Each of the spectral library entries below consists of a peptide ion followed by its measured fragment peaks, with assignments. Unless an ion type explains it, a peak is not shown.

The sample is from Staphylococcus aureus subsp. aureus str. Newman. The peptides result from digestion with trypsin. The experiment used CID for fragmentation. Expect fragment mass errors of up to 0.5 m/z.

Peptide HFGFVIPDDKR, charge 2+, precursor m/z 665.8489
257.2 : 67 <a2>; 285.1 : 237 <b2>; 303.2 : 414 <y2>; 324.2 : 67 <b3-H2O>; 418.3 : 245 <y3>
489.4 : 85 <b4>; 588.4 : 131 <b5>; 597.4 : 221 <y10++>; 630.4 : 999 <y5>; 631.2 : 150 <y5 M+1>
656.7 : 501 <precursor-H2O++>; 701.4 : 259 <b6>; 743.5 : 155 <y6>; 842.7 : 179 <y7>; 843.6 : 60 <y7 M+1>
913.6 : 93 <b8>; 989.7 : 74 <y8>; 1028.5 : 553 <b9>; 1029.5 : 86 <b9 M+1>; 1046.7 : 568 <y9>
1047.6 : 148 <y9 M+1>; 1193.7 : 105 <y10>
Confidence in the match: secure

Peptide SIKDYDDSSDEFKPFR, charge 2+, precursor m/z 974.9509
419.2 : 652 <y3>; 420.3 : 138 <y3 M+1>; 426.4 : 97 <b4-H2O>; 444.2 : 156 <b4>; 547.5 : 196 <y4>
607.4 : 141 <b5>; 694.4 : 380 <y5>; 695.4 : 145 <y5 M+1>; 722.3 : 321 <b6>; 723.4 : 83 <b6 M+1>
753.3 : 82 <y12++>; 805.4 : 79 <y6-H2O>; 810.8 : 155 <y13++>; 823.4 : 708 <y6>; 824.4 : 313 <y6 M+1>
837.3 : 379 <b7>; 875.2 : 999 <y14++>; 924.4 : 83 <b8>; 938.5 : 77 <y7>; 966.0 : 272 <precursor-H2O++>
1025.5 : 288 <y8>; 1112.5 : 852 <y9>; 1113.5 : 392 <y9 M+1>; 1126.5 : 371 <b10>; 1127.6 : 185 <b10 M+1>
1227.6 : 852 <y10>; 1228.6 : 434 <y10 M+1>; 1255.6 : 195 <b11>; 1256.6 : 86 <b11 M+1>; 1342.6 : 417 <y11>
1343.6 : 274 <y11 M+1>; 1402.6 : 219 <b12>; 1403.8 : 106 <b12 M+1>; 1505.7 : 442 <y12>; 1506.6 : 484 <y12 M+1>
1513.7 : 97 <b13-NH3>; 1530.7 : 434 <b13>; 1531.7 : 329 <b13 M+1>; 1620.7 : 416 <y13>; 1621.8 : 357 <y13 M+1>
1774.8 : 104 <b15>
Confidence in the match: secure